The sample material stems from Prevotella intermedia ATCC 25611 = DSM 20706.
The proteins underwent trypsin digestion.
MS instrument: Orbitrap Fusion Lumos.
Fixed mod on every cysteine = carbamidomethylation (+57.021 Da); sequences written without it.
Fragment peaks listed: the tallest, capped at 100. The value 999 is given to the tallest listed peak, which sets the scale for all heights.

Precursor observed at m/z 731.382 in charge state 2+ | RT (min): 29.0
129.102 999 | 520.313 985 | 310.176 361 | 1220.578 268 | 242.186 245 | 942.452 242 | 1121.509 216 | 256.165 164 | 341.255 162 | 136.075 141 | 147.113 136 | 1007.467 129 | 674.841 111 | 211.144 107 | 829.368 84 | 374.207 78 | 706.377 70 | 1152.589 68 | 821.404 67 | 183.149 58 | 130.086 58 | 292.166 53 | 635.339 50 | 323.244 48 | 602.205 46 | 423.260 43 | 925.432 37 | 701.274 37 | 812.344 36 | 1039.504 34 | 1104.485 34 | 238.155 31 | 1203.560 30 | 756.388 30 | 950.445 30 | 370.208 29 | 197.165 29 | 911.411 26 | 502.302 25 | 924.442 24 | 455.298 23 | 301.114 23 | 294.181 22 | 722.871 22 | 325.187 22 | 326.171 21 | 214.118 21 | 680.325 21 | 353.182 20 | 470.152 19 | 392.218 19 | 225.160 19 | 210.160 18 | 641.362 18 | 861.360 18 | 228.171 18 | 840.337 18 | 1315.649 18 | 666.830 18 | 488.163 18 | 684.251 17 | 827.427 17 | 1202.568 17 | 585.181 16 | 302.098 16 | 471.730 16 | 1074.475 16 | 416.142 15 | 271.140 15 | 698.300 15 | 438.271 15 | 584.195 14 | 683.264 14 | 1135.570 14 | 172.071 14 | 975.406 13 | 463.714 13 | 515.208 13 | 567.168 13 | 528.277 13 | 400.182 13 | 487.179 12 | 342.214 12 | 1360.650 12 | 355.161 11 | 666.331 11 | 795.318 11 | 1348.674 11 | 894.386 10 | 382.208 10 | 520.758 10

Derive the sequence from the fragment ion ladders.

From precursor m/z 731.382 and charge 2+, the neutral mass comes to 1460.749 Da.

y series, read from the C-terminus, starting from water plus a proton (19.018):
y1 147.113: +128.095 = K
y2 310.176: +163.063 = Y
y3 423.260: +113.084 = L/I
y4 520.313: +97.053 = P
y5 635.339: +115.026 = D
y6 706.377: +71.038 = A
y7 821.404: +115.027 = D
y8 950.445: +129.041 = E
y9 1007.467: +57.022 = G
y10 1121.509: +114.042 = N
y11 1220.578: +99.069 = V
y12 1348.674: +128.096 = K
Remaining mass between the last y ion and MH+: 113.08 = L/I

b fragments, read from the N-terminus, starting with one proton (1.007):
b2 242.186: +241.179 = a gap (could be K + L/I, in either order)
b3 341.255: +99.069 = V
b4 455.298: +114.043 = N
b ion 641.362: +186.064 = a gap (could be W, or A + D, or E + G, in either order)
b ion 756.388: +115.026 = D
b ion 827.427: +71.039 = A
b ion 942.452: +115.025 = D
b ion 1039.504: +97.052 = P
b ion 1152.589: +113.085 = L/I
b ion 1315.649: +163.060 = Y
Last b ion to whole peptide (MH+, less water): 128.10 = K

The peptide comes out as IKVNGEDADPLYK, calculated mass 1460.751 Da. These steps cannot tell L from I.

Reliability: 99%
Ion assignments: y(1)-H2O = 129.102 | y(1)-NH3 = 130.086 | imm(Y) = 136.075 | y(1) = 147.113 | internal-NG = 172.071 | internal-PL-CO = 183.149 | internal-PL = 211.144 | internal-VN = 214.118 | b(2)-NH3 = 225.160 | internal-KV = 228.171 | b(2) = 242.186 | internal-VNG = 271.140 | y(2)-H2O = 292.166 | internal-NGE = 301.114 | internal-GED = 302.098 | y(2) = 310.176 | b(3)-H2O = 323.244 | internal-DPL = 326.171 | b(3) = 341.255 | internal-KVN = 342.214 | internal-PLY = 374.207 | internal-VNGE = 400.182 | internal-NGED = 416.142 | y(3) = 423.260 | b(4)-NH3 = 438.271 | b(4) = 455.298 | b(9) 2+ = 471.730 | y(4)-H2O = 502.302 | y(4) = 520.313 | y(5) = 635.339 | b(6) = 641.362 | y(12)-NH3 2+ = 666.331 | y(12)-NH3 2+ iso1 = 666.830 | y(12) 2+ = 674.841 | y(6) = 706.377 | prec-NH3 2+ = 722.871 | b(7) = 756.388 | y(7) = 821.404 | b(8) = 827.427 | b(9)-H2O = 924.442 | b(9)-NH3 = 925.432 | b(9) = 942.452 | y(8) = 950.445 | y(9) = 1007.467 | b(10) = 1039.504 | y(10)-NH3 = 1104.485 | y(10) = 1121.509 | b(11)-NH3 = 1135.570 | b(11) = 1152.589 | y(11)-H2O = 1202.568 | y(11)-NH3 = 1203.560 | y(11) = 1220.578 | b(12) = 1315.649 | y(12) = 1348.674